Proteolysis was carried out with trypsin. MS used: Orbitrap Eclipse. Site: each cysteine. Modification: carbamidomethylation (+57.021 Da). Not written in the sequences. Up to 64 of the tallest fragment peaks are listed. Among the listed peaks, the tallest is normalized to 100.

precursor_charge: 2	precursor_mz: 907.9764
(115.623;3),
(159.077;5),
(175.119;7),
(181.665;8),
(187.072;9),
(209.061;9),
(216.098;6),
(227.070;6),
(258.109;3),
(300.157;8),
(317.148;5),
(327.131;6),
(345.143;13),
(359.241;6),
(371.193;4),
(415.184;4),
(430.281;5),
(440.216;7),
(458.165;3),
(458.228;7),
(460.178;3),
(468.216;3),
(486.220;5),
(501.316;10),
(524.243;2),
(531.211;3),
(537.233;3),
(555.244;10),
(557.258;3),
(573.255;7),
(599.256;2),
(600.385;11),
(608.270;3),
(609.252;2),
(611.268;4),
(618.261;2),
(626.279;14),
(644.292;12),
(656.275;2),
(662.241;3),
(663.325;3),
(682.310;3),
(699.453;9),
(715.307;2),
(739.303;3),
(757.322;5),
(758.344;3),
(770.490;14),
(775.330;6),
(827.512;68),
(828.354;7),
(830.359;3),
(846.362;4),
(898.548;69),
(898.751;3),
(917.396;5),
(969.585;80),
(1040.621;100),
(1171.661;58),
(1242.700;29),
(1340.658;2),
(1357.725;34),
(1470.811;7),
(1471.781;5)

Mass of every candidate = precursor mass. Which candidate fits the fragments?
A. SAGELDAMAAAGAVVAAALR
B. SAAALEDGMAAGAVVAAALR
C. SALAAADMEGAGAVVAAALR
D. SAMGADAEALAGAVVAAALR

SAGELDAMAAAGAVVAAALR, choice A. Totals of matched b and y ions: 24 for A, 13 for B, 11 for C and 11 for D.

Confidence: confident
Ion assignments:
175.119  y1
359.241  y3
430.281  y4
501.316  y5
600.385  y6
699.453  y7
770.490  y8
827.512  y9
898.548  y10
969.585  y11
1040.621  y12
1171.661  y13
1242.700  y14
1357.725  y15
1470.811  y16
159.077  b2
216.098  b3
345.143  b4
458.228  b5
573.255  b6
644.292  b7
775.330  b8
846.362  b9
917.396  b10
327.131  b4-H2O
440.216  b5-H2O
555.244  b6-H2O
626.279  b7-H2O
757.322  b8-H2O
828.354  b9-H2O
317.148  a4
187.072  internal GE
258.109  internal AGE
300.157  internal GEL
371.193  internal AGEL
415.184  internal GELD